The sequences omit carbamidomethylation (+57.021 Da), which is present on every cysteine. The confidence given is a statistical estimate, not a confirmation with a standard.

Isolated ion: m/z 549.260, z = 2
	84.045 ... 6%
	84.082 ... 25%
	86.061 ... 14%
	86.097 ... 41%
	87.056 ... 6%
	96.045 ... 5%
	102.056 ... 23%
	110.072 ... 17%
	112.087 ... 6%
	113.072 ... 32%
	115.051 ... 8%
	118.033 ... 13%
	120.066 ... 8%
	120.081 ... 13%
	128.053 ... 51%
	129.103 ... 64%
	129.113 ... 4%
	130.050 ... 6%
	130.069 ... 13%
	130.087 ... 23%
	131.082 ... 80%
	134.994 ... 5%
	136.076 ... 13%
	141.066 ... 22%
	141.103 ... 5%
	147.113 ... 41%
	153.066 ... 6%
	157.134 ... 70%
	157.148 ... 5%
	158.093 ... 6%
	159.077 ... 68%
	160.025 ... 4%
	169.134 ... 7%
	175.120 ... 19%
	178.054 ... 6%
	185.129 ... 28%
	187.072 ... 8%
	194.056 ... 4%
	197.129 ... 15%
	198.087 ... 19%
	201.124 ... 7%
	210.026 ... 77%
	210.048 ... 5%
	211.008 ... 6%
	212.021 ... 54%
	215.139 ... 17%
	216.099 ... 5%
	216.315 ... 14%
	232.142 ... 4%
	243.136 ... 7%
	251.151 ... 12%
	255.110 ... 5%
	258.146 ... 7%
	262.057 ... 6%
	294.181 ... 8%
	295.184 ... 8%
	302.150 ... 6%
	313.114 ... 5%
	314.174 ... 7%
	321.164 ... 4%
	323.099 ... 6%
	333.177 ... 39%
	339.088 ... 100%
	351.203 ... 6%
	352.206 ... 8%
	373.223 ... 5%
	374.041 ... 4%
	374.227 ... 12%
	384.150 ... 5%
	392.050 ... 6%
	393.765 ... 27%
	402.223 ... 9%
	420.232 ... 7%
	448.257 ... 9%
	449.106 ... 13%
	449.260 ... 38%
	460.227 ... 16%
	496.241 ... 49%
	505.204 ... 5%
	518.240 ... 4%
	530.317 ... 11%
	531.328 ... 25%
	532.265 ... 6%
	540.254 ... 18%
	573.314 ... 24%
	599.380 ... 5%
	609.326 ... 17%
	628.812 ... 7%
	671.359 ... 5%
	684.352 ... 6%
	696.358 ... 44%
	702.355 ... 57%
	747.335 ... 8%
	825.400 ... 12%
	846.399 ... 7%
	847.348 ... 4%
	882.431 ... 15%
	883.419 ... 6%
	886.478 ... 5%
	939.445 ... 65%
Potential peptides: {"GTGGESIYGEK": 0.99}
Matched intensity: 40%
Bonds covered: 8 of 10
Organism: Ectocarpus siliculosus
Cleavage: one end was not made by the enzyme
Order not shown by the fragments: G1-T2, G9-E10
Fragment ions:
Imm-E-H2O 84.045
Imm-K-NH3 84.082
Imm-L/I 86.097
Imm-E 102.056
y1-H2O 129.103
y1-NH3 130.087
a2 131.082
Imm-Y 136.076
b2-H2O 141.066
y1 147.113
b2 159.077
b3-H2O 198.087
b3 216.099
b4-H2O 255.110
y2-H2O 258.146
y3 333.177
b5-H2O 384.150
y4 496.241
prec-H2O²⁺ 540.254
y5 609.326
y6 696.358
b8-H2O 747.335
y7 825.400
y8 882.431
y9 939.445

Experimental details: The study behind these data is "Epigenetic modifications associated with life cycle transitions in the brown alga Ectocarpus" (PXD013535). The sample comes from Ectocarpus siliculosus. Conditions of this sample: strain: Ec32; material: histones from isolated nuclei; extract: acid-extracted histones, SDS-PAGE gel band, protease digest. Digest: trypsin. The measurements used Q Exactive HF-X as the mass spectrometer and HCD for fragmentation.